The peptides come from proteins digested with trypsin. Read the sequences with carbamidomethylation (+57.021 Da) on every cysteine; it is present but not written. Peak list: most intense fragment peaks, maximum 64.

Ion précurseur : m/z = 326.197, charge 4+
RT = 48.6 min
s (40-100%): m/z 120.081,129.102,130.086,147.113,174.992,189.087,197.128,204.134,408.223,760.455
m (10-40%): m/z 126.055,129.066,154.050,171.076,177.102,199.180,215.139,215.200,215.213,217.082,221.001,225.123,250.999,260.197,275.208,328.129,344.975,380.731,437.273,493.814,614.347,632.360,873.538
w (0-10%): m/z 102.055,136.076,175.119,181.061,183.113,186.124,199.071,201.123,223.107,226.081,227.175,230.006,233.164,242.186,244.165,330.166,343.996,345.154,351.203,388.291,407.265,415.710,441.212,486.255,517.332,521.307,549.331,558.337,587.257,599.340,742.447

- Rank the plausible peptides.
  VSEIIKDEIKK [99%]

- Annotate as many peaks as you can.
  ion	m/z
y1	147.113
y2	275.208
y3	388.291
y4	517.332
y5	632.360
y6	760.455
y6^2	380.731
y7	873.538
y7^2	437.273
y8^2	493.814
y9^2	558.337
y1-H2O	129.102
y1-NH3	130.086
y5-H2O	614.347
y6-H2O	742.447
y9-H2O^2	549.331
SEI internal	330.166
IKDE internal	486.255
imm. E	102.055